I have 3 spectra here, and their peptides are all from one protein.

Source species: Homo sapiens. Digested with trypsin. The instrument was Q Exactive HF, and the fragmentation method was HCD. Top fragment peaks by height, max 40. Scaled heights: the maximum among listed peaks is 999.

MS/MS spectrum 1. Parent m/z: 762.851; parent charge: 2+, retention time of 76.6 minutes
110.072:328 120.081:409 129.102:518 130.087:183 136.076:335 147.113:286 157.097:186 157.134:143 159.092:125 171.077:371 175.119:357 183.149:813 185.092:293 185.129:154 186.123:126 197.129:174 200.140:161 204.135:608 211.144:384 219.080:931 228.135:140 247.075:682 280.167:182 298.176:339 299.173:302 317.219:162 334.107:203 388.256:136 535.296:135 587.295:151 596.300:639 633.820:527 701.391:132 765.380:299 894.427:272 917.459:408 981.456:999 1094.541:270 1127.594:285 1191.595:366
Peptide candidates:
1. DMSPLSETEM[Oxidation]ALGK (near certain, 99%)
Explained peaks: 147.113 -> y1 +K, 204.135 -> y2 +G, 317.219 -> y3 +L, 388.256 -> y4 +A, 535.296 -> y5 +M[Oxidation], 765.380 -> y7 +TE, 894.427 -> y8 +E, 981.456 -> y9 +S, 1094.541 -> y10 +L, 1191.595 -> y11 +P, 596.300 -> y11^2+, 247.075 -> b2 +DM, 334.107 -> b3 +S, 129.102 -> y1-H2O, 130.087 -> y1-NH3, 186.123 -> y2-H2O, 917.459 -> y9-CH4SO, 1127.594 -> y11-CH4SO, 587.295 -> y11-H2O^2+, 219.080 -> a2, 157.097 -> internal SP-CO, 157.134 -> internal AL-CO, 183.149 -> internal PL-CO, 185.092 -> internal SP, 185.129 -> internal AL, 211.144 -> internal PL, 280.167 -> internal SPL-H2O, 298.176 -> internal SPL

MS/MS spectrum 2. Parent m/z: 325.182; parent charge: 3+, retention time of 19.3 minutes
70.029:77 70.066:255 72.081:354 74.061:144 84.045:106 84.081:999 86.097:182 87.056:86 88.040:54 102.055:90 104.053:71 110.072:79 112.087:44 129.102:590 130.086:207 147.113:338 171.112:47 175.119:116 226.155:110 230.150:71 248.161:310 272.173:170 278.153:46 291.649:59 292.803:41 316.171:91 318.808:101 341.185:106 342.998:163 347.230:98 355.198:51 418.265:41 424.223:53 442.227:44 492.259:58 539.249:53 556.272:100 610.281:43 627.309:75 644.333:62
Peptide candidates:
1. KPESNAVTK (near certain, 99%)
Explained peaks: 147.113 -> y1 +K, 74.061 -> y1^2+, 248.161 -> y2 +T, 347.230 -> y3 +V, 418.265 -> y4 +A, 226.155 -> b2 +KP, 355.198 -> b3 +E, 442.227 -> b4 +S, 556.272 -> b5 +N, 627.309 -> b6 +A, 129.102 -> y1-H2O, 130.086 -> y1-NH3, 230.150 -> y2-H2O, 424.223 -> b4-H2O, 539.249 -> b5-NH3, 610.281 -> b6-NH3, 171.112 -> internal AV, 70.066 -> immonium P, 72.081 -> immonium V, 84.045 -> immonium E-H2O, 84.081 -> immonium K-NH3, 87.056 -> immonium N, 102.055 -> immonium E

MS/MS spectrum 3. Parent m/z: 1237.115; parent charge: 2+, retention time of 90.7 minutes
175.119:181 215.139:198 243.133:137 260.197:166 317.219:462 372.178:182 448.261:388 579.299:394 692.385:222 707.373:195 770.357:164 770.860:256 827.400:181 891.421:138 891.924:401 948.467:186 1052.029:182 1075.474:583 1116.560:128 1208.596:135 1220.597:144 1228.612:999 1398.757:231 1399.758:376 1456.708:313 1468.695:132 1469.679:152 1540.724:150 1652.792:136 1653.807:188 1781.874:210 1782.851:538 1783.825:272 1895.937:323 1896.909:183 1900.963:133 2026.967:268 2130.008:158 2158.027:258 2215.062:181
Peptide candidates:
1. EIEMASEERPPAQALEIMMGLK (near certain, 99%)
Explained peaks: 260.197 -> y2 +LK, 317.219 -> y3 +G, 448.261 -> y4 +M, 579.299 -> y5 +M, 692.385 -> y6 +I, 1398.757 -> y13, 243.133 -> b2 +EI, 372.178 -> b3 +E, 1075.474 -> b9, 1468.695 -> b13, 770.357 -> b14^2+ +A, 1652.792 -> b15 +L, 891.421 -> b16^2+ +E, 215.139 -> a2, 1228.612 -> p-NH3^2+, 770.860 -> b14^2+ 13C, 1399.758 -> y13 13C, 1653.807 -> b15 13C

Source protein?
Microtubule-associated protein 4 (MAP4, P27816).

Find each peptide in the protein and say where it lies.
EIEMASEERPPAQALEIMMGLK (225-246), DMSPLSETEMALGK (505-518), KPESNAVTK (968-976).

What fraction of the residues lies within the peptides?
Coverage: 45 of 1152 residues, 4%.